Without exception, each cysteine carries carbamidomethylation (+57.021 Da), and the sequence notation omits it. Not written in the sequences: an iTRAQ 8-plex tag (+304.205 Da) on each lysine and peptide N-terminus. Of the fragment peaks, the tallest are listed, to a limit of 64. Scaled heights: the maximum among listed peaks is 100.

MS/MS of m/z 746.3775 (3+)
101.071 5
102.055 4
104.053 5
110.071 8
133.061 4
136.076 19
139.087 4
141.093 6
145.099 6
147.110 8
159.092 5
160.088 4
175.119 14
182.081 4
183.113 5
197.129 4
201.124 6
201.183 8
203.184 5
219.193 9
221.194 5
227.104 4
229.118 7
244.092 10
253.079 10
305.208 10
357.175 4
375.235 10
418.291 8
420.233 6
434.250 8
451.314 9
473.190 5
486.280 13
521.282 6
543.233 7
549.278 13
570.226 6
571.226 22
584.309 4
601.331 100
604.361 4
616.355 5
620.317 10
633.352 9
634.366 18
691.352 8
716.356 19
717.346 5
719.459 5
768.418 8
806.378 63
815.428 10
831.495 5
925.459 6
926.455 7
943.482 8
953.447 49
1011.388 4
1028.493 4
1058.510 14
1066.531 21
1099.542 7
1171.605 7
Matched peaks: y1 +R (175.119), y3 +SI (375.235), y5 +PE (601.331), y6 +D (716.356), y7 +V (815.428), y8 +Q (943.482), y9 +D (1058.510), y10 +I (1171.605), b1 +E (434.250), b2 +D (549.278), b3 +A (620.317), b4 +A (691.352), b5 +D (806.378), b6 +F (953.447), b7 +I (1066.531), y5-17 (584.309), y8-18 (925.459), y8-17 (926.455), a2 (521.282), internal SI-18 (183.113), internal SI (201.124), internal PE (227.104), internal ID (229.118), internal DQ (244.092), internal IDQ (357.175), imm Q (101.071), imm E (102.055)
ID: EDAADFIIDQVDPESIR, 99%
Molecular formula: C90[13C]7H153N24[15N]O35 | Precursor mass error: -2.7 ppm | Bonds covered: 14 of 16 | Protein match: Aminopeptidase NAALADL1 (C7M84_003070, A0A423TP75) | Residues: 36-52 | Protein's organism: Penaeus vannamei

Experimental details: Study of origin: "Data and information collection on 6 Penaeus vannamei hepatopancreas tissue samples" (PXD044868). Taxon: Penaeus vannamei. Proteins were subjected to digestion with trypsin. Instrument for these spectra: Q Exactive HF.